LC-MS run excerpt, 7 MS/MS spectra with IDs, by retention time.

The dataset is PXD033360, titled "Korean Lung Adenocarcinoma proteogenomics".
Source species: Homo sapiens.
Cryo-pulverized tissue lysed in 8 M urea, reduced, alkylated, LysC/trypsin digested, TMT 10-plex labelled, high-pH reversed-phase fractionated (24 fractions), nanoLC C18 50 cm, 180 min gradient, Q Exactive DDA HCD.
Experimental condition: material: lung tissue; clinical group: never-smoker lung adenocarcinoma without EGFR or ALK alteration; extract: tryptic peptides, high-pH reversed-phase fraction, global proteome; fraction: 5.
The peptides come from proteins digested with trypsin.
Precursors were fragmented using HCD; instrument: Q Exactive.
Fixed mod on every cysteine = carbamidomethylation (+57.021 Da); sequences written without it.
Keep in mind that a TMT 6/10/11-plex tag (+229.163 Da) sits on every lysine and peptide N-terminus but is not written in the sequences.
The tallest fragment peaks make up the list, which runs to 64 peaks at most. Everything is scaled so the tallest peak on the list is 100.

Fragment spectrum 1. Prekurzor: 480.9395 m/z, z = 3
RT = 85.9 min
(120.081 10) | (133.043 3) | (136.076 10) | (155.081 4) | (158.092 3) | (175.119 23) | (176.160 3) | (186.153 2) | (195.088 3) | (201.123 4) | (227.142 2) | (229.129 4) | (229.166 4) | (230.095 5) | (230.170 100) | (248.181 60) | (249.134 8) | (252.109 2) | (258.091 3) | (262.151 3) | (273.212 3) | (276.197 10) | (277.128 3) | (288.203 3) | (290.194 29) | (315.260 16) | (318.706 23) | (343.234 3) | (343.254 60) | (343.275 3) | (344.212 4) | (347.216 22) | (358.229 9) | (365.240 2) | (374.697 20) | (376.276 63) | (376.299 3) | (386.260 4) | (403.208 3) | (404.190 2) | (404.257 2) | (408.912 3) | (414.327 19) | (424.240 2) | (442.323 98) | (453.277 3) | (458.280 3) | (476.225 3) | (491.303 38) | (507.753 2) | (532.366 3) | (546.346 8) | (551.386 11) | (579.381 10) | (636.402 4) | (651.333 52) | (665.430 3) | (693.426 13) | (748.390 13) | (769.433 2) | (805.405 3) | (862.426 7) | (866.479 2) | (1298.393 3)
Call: LVHGGPCDK
Confidence: very strong
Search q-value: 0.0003; Source protein: Kallikrein-6 (KLK6, Q92876)
Fragment matches:
(120.081 10) <unknown> | (133.043 3) <imm(C(cam))> | (136.076 10) <unknown> | (155.081 4) <internal GP> | (158.092 3) <unknown> | (175.119 23) <unknown> | (176.160 3) <unknown> | (186.153 2) <unknown> | (195.088 3) <internal HG> | (201.123 4) <unknown> | (227.142 2) <unknown> | (229.129 4) <unknown> | (229.166 4) <unknown> | (230.095 5) <internal PC-CO> | (230.170 100) <cleaved tag> | (248.181 60) <unknown> | (249.134 8) <unknown> | (252.109 2) <internal HGG> | (258.091 3) <internal PC> | (262.151 3) <unknown> | (273.212 3) <unknown> | (276.197 10) <unknown> | (277.128 3) <unknown> | (288.203 3) <unknown> | (290.194 29) <b3 2+> | (315.260 16) <a1> | (318.706 23) <b4 2+> | (343.234 3) <unknown> | (343.254 60) <b1> | (343.275 3) <unknown> | (344.212 4) <unknown> | (347.216 22) <b5 2+> | (358.229 9) <unknown> | (365.240 2) <unknown> | (374.697 20) <y4 2+> | (376.276 63) <y1> | (376.299 3) <unknown> | (386.260 4) <unknown> | (403.208 3) <y5 2+> | (404.190 2) <unknown> | (404.257 2) <unknown> | (408.912 3) <unknown> | (414.327 19) <a2> | (424.240 2) <unknown> | (442.323 98) <b2> | (453.277 3) <unknown> | (458.280 3) <unknown> | (476.225 3) <unknown> | (491.303 38) <y2> | (507.753 2) <unknown> | (532.366 3) <unknown> | (546.346 8) <unknown> | (551.386 11) <a3> | (579.381 10) <b3> | (636.402 4) <b4> | (651.333 52) <y3> | (665.430 3) <a5> | (693.426 13) <b5> | (748.390 13) <y4> | (769.433 2) <unknown> | (805.405 3) <y5> | (862.426 7) <y6> | (866.479 2) <unknown> | (1298.393 3) <unknown>

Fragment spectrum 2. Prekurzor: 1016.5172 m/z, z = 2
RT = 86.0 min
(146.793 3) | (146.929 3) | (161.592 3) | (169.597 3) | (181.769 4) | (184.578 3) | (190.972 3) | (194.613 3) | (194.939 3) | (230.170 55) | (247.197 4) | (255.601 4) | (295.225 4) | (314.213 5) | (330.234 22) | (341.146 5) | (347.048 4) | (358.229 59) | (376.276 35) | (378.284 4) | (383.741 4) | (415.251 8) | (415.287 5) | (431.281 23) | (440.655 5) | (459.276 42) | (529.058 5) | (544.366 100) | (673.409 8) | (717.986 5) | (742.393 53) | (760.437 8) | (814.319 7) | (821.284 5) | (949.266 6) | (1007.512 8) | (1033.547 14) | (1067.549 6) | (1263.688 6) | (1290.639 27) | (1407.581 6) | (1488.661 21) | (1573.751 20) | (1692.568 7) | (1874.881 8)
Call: QTPADGEASGESEPAK
Confidence: very strong
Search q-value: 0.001; Source protein: Solute carrier family 12 member 2 (SLC12A2, P55011)
Fragment matches:
(146.793 3) <unknown> | (146.929 3) <unknown> | (161.592 3) <unknown> | (169.597 3) <unknown> | (181.769 4) <unknown> | (184.578 3) <unknown> | (190.972 3) <unknown> | (194.613 3) <unknown> | (194.939 3) <unknown> | (230.170 55) <cleaved tag> | (247.197 4) <unknown> | (255.601 4) <unknown> | (295.225 4) <unknown> | (314.213 5) <unknown> | (330.234 22) <a1> | (341.146 5) <internal PADG> | (347.048 4) <unknown> | (358.229 59) <b1> | (376.276 35) <y1> | (378.284 4) <unknown> | (383.741 4) <unknown> | (415.251 8) <unknown> | (415.287 5) <unknown> | (431.281 23) <a2> | (440.655 5) <unknown> | (459.276 42) <b2> | (529.058 5) <unknown> | (544.366 100) <y3> | (673.409 8) <y4> | (717.986 5) <unknown> | (742.393 53) <b5> | (760.437 8) <y5> | (814.319 7) <unknown> | (821.284 5) <unknown> | (949.266 6) <unknown> | (1007.512 8) <precursor-H2O 2+> | (1033.547 14) <y8> | (1067.549 6) <unknown> | (1263.688 6) <unknown> | (1290.639 27) <y11> | (1407.581 6) <unknown> | (1488.661 21) <b13> | (1573.751 20) <y14> | (1692.568 7) <unknown> | (1874.881 8) <unknown>

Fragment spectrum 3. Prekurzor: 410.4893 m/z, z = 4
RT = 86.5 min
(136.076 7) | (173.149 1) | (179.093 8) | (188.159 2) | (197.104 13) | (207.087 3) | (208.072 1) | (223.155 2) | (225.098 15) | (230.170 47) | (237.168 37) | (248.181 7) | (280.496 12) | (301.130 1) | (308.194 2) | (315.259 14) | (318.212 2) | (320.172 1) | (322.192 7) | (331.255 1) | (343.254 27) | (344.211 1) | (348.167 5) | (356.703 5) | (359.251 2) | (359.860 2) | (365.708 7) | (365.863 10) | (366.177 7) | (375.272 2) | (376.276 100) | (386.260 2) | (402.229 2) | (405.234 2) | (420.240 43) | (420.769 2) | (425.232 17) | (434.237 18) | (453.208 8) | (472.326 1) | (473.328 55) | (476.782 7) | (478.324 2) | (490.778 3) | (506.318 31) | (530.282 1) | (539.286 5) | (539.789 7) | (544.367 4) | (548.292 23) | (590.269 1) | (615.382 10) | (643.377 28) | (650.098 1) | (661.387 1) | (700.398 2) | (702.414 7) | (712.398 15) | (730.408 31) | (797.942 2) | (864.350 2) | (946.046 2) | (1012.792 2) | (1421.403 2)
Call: IYHSHIDAPK
Confidence: very strong
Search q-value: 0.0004; Source protein: Ceruloplasmin (CP, P00450)
Fragment matches:
(136.076 7) <imm(Y)> | (173.149 1) <unknown> | (179.093 8) <unknown> | (188.159 2) <unknown> | (197.104 13) <internal HS-CO> | (207.087 3) <internal HS-H2O> | (208.072 1) <unknown> | (223.155 2) <unknown> | (225.098 15) <internal HS> | (230.170 47) <cleaved tag> | (237.168 37) <y2 2+> | (248.181 7) <unknown> | (280.496 12) <unknown> | (301.130 1) <internal YH> | (308.194 2) <unknown> | (315.259 14) <a1> | (318.212 2) <unknown> | (320.172 1) <unknown> | (322.192 7) <b3 2+> | (331.255 1) <unknown> | (343.254 27) <b1> | (344.211 1) <unknown> | (348.167 5) <unknown> | (356.703 5) <b4-H2O 2+> | (359.251 2) <y1-NH3> | (359.860 2) <unknown> | (365.708 7) <b4 2+> | (365.863 10) <b7 3+> | (366.177 7) <internal HID> | (375.272 2) <unknown> | (376.276 100) <y1> | (386.260 2) <unknown> | (402.229 2) <unknown> | (405.234 2) <unknown> | (420.240 43) <unknown> | (420.769 2) <unknown> | (425.232 17) <b5-H2O 2+> | (434.237 18) <b5 2+> | (453.208 8) <internal SHID> | (472.326 1) <unknown> | (473.328 55) <y2> | (476.782 7) <unknown> | (478.324 2) <a2> | (490.778 3) <b6 2+> | (506.318 31) <b2> | (530.282 1) <unknown> | (539.286 5) <b7-H2O 2+> | (539.789 7) <unknown> | (544.367 4) <y3> | (548.292 23) <b7 2+> | (590.269 1) <unknown> | (615.382 10) <a3> | (643.377 28) <b3> | (650.098 1) <unknown> | (661.387 1) <unknown> | (700.398 2) <unknown> | (702.414 7) <a4> | (712.398 15) <b4-H2O> | (730.408 31) <b4> | (797.942 2) <unknown> | (864.350 2) <unknown> | (946.046 2) <unknown> | (1012.792 2) <unknown> | (1421.403 2) <unknown>

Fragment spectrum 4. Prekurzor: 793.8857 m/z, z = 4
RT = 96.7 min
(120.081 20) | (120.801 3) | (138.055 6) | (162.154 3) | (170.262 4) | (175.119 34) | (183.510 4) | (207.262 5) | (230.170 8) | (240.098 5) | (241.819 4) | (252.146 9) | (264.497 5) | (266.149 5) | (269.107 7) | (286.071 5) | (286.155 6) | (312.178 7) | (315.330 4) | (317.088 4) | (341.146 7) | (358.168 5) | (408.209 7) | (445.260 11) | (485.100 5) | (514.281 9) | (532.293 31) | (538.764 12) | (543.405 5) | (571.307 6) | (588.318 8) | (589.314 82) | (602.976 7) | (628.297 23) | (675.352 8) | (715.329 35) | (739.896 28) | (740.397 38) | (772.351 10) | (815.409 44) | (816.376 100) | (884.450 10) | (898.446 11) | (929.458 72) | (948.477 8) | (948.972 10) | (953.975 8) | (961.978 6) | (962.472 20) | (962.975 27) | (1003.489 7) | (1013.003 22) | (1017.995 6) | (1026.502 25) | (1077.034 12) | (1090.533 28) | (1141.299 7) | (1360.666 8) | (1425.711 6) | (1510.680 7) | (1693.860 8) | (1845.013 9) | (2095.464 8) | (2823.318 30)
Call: SGASGPENFQVGSM(ox)PPAQQQITSGQMHR
Confidence: strong
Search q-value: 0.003; Source protein: Talin-1 (TLN1, Q9Y490)
Fragment matches:
(120.081 20) <imm(F)> | (120.801 3) <unknown> | (138.055 6) <unknown> | (162.154 3) <unknown> | (170.262 4) <unknown> | (175.119 34) <y1> | (183.510 4) <unknown> | (207.262 5) <unknown> | (230.170 8) <cleaved tag> | (240.098 5) <unknown> | (241.819 4) <unknown> | (252.146 9) <unknown> | (264.497 5) <unknown> | (266.149 5) <internal PPA> | (269.107 7) <internal MH> | (286.071 5) <unknown> | (286.155 6) <unknown> | (312.178 7) <y2> | (315.330 4) <unknown> | (317.088 4) <unknown> | (341.146 7) <internal PEN> | (358.168 5) <y6 2+> | (408.209 7) <unknown> | (445.260 11) <b3> | (485.100 5) <unknown> | (514.281 9) <b4-H2O> | (532.293 31) <b4> | (538.764 12) <unknown> | (543.405 5) <unknown> | (571.307 6) <b5-H2O> | (588.318 8) <unknown> | (589.314 82) <b5> | (602.976 7) <unknown> | (628.297 23) <y5> | (675.352 8) <unknown> | (715.329 35) <y6> | (739.896 28) <unknown> | (740.397 38) <unknown> | (772.351 10) <unknown> | (815.409 44) <b7> | (816.376 100) <y7> | (884.450 10) <unknown> | (898.446 11) <unknown> | (929.458 72) <b8> | (948.477 8) <unknown> | (948.972 10) <unknown> | (953.975 8) <unknown> | (961.978 6) <unknown> | (962.472 20) <unknown> | (962.975 27) <unknown> | (1003.489 7) <unknown> | (1013.003 22) <unknown> | (1017.995 6) <unknown> | (1026.502 25) <unknown> | (1077.034 12) <unknown> | (1090.533 28) <unknown> | (1141.299 7) <unknown> | (1360.666 8) <b12> | (1425.711 6) <unknown> | (1510.680 7) <unknown> | (1693.860 8) <unknown> | (1845.013 9) <unknown> | (2095.464 8) <unknown> | (2823.318 30) <unknown>

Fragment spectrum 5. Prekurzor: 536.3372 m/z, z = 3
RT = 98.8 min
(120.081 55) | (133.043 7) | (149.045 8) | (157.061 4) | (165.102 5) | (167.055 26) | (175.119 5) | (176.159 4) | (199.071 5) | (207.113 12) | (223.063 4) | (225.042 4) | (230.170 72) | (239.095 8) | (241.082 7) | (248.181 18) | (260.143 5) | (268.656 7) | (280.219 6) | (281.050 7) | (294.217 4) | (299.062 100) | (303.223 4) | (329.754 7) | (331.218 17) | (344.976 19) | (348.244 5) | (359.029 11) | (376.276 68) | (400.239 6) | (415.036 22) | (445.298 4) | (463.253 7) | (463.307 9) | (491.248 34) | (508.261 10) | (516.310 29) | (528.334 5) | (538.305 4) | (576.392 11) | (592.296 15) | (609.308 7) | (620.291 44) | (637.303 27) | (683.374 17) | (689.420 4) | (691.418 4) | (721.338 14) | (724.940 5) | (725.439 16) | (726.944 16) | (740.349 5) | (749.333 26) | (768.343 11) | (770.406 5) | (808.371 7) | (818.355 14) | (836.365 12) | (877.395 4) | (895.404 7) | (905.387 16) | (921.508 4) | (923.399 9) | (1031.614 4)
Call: KVTEDLSK
Confidence: strong
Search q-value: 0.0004; Source protein: Serine/threonine-protein kinase mTOR (MTOR, P42345)
Fragment matches:
(120.081 55) <unknown> | (133.043 7) <unknown> | (149.045 8) <unknown> | (157.061 4) <unknown> | (165.102 5) <unknown> | (167.055 26) <unknown> | (175.119 5) <unknown> | (176.159 4) <unknown> | (199.071 5) <unknown> | (207.113 12) <unknown> | (223.063 4) <unknown> | (225.042 4) <unknown> | (230.170 72) <cleaved tag> | (239.095 8) <unknown> | (241.082 7) <unknown> | (248.181 18) <unknown> | (260.143 5) <unknown> | (268.656 7) <unknown> | (280.219 6) <unknown> | (281.050 7) <unknown> | (294.217 4) <b1 2+> | (299.062 100) <unknown> | (303.223 4) <unknown> | (329.754 7) <unknown> | (331.218 17) <unknown> | (344.976 19) <unknown> | (348.244 5) <unknown> | (359.029 11) <unknown> | (376.276 68) <y1> | (400.239 6) <unknown> | (415.036 22) <unknown> | (445.298 4) <y2-H2O> | (463.253 7) <unknown> | (463.307 9) <y2> | (491.248 34) <unknown> | (508.261 10) <unknown> | (516.310 29) <b5 2+> | (528.334 5) <unknown> | (538.305 4) <unknown> | (576.392 11) <y3> | (592.296 15) <unknown> | (609.308 7) <unknown> | (620.291 44) <unknown> | (637.303 27) <unknown> | (683.374 17) <unknown> | (689.420 4) <unknown> | (691.418 4) <y4> | (721.338 14) <unknown> | (724.940 5) <unknown> | (725.439 16) <unknown> | (726.944 16) <unknown> | (740.349 5) <unknown> | (749.333 26) <unknown> | (768.343 11) <unknown> | (770.406 5) <unknown> | (808.371 7) <unknown> | (818.355 14) <unknown> | (836.365 12) <unknown> | (877.395 4) <unknown> | (895.404 7) <unknown> | (905.387 16) <unknown> | (921.508 4) <y6> | (923.399 9) <unknown> | (1031.614 4) <b5>

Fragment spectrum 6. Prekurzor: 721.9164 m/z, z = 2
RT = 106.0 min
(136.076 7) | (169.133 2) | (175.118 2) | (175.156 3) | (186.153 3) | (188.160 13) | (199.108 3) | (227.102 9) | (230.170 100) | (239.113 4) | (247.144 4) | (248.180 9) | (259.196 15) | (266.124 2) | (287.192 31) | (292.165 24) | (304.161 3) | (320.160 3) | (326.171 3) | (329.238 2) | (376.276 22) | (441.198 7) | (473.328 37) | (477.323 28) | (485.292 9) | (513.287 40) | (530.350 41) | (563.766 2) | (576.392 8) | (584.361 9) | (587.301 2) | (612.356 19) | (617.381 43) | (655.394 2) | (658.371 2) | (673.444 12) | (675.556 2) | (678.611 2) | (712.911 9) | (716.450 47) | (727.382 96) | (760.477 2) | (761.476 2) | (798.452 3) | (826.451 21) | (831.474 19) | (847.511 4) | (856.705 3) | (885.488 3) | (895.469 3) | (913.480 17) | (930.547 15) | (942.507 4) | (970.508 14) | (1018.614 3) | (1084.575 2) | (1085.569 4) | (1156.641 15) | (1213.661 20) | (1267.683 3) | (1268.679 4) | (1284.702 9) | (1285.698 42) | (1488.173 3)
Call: GPEVDVSGPK
Confidence: very strong
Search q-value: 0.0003; Source protein: Neuroblast differentiation-associated protein AHNAK (AHNAK, Q09666)
Fragment matches:
(136.076 7) <unknown> | (169.133 2) <unknown> | (175.118 2) <unknown> | (175.156 3) <unknown> | (186.153 3) <unknown> | (188.160 13) <unknown> | (199.108 3) <internal PE-CO> | (227.102 9) <internal PE> | (230.170 100) <cleaved tag> | (239.113 4) <unknown> | (247.144 4) <unknown> | (248.180 9) <unknown> | (259.196 15) <a1> | (266.124 2) <unknown> | (287.192 31) <b1> | (292.165 24) <unknown> | (304.161 3) <unknown> | (320.160 3) <unknown> | (326.171 3) <internal PEV> | (329.238 2) <unknown> | (376.276 22) <y1> | (441.198 7) <internal PEVD> | (473.328 37) <y2> | (477.323 28) <unknown> | (485.292 9) <a3> | (513.287 40) <b3> | (530.350 41) <y3> | (563.766 2) <unknown> | (576.392 8) <unknown> | (584.361 9) <a4> | (587.301 2) <unknown> | (612.356 19) <b4> | (617.381 43) <y4> | (655.394 2) <unknown> | (658.371 2) <unknown> | (673.444 12) <unknown> | (675.556 2) <unknown> | (678.611 2) <unknown> | (712.911 9) <precursor-H2O 2+> | (716.450 47) <y5> | (727.382 96) <b5> | (760.477 2) <unknown> | (761.476 2) <unknown> | (798.452 3) <a6> | (826.451 21) <b6> | (831.474 19) <y6> | (847.511 4) <unknown> | (856.705 3) <unknown> | (885.488 3) <a7> | (895.469 3) <b7-H2O> | (913.480 17) <b7> | (930.547 15) <y7> | (942.507 4) <a8> | (970.508 14) <b8> | (1018.614 3) <unknown> | (1084.575 2) <unknown> | (1085.569 4) <unknown> | (1156.641 15) <y9> | (1213.661 20) <unknown> | (1267.683 3) <unknown> | (1268.679 4) <unknown> | (1284.702 9) <unknown> | (1285.698 42) <unknown> | (1488.173 3) <unknown>

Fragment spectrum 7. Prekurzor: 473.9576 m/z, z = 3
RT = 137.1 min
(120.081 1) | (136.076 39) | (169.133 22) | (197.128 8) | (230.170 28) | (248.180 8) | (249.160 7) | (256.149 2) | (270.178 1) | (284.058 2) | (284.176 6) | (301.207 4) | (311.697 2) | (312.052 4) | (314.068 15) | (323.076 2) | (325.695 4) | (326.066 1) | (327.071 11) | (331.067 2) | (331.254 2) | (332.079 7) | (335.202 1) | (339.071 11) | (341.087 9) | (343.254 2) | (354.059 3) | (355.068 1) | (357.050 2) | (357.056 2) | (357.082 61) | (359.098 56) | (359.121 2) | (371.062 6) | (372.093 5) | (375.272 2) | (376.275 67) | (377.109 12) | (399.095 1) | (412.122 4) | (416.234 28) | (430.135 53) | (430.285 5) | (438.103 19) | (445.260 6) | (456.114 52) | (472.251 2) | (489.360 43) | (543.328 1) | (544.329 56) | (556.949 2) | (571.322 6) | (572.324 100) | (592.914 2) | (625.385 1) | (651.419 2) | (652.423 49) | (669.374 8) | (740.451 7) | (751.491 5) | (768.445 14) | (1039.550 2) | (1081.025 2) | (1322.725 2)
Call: ADGVPVYLK
Confidence: very strong
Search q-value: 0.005; Source protein: Cytochrome c oxidase subunit 7A2-like, mitochondrial (COX7A2L, O14548)
Fragment matches:
(120.081 1) <unknown> | (136.076 39) <imm(Y)> | (169.133 22) <internal VP-CO> | (197.128 8) <internal VP> | (230.170 28) <cleaved tag> | (248.180 8) <unknown> | (249.160 7) <unknown> | (256.149 2) <unknown> | (270.178 1) <unknown> | (284.058 2) <unknown> | (284.176 6) <unknown> | (301.207 4) <b1> | (311.697 2) <unknown> | (312.052 4) <unknown> | (314.068 15) <unknown> | (323.076 2) <unknown> | (325.695 4) <unknown> | (326.066 1) <unknown> | (327.071 11) <unknown> | (331.067 2) <unknown> | (331.254 2) <unknown> | (332.079 7) <unknown> | (335.202 1) <unknown> | (339.071 11) <unknown> | (341.087 9) <unknown> | (343.254 2) <unknown> | (354.059 3) <unknown> | (355.068 1) <unknown> | (357.050 2) <unknown> | (357.056 2) <unknown> | (357.082 61) <unknown> | (359.098 56) <unknown> | (359.121 2) <unknown> | (371.062 6) <unknown> | (372.093 5) <unknown> | (375.272 2) <unknown> | (376.275 67) <y1> | (377.109 12) <unknown> | (399.095 1) <unknown> | (412.122 4) <unknown> | (416.234 28) <b2> | (430.135 53) <unknown> | (430.285 5) <unknown> | (438.103 19) <unknown> | (445.260 6) <a3> | (456.114 52) <unknown> | (472.251 2) <unknown> | (489.360 43) <y2> | (543.328 1) <unknown> | (544.329 56) <a4> | (556.949 2) <unknown> | (571.322 6) <unknown> | (572.324 100) <b4> | (592.914 2) <unknown> | (625.385 1) <unknown> | (651.419 2) <unknown> | (652.423 49) <y3> | (669.374 8) <b5> | (740.451 7) <a6> | (751.491 5) <y4> | (768.445 14) <b6> | (1039.550 2) <unknown> | (1081.025 2) <unknown> | (1322.725 2) <unknown>